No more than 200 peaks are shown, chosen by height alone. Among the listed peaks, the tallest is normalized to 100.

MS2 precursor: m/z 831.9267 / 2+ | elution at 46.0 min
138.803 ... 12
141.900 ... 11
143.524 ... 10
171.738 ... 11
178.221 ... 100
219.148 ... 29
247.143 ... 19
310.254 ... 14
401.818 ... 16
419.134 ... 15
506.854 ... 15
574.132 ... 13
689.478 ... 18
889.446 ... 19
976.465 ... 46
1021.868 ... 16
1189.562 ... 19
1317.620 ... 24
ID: FVVQNVSAQK[+114.0429]DGEK - favoured or FVVQNVSAQKDGEK[+114.0429] - outside chance
Protein's organism: Homo sapiens
Precursor neutral mass: 1661.839 Da
Annotated peaks, taking the likeliest candidate:
219.148 a2
247.143 b2
889.446 y7
976.465 y8
1189.562 y10
1317.620 y11

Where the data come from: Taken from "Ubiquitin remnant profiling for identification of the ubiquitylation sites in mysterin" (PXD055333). The specimen is from Homo sapiens. Sample details: strain: HEK293T; material: cells; extract: K-ε-GG ubiquitin remnant peptide enrichment. The protein sample was treated with trypsin for digestion. MS/MS on Orbitrap Fusion Lumos, fragmentation by HCD.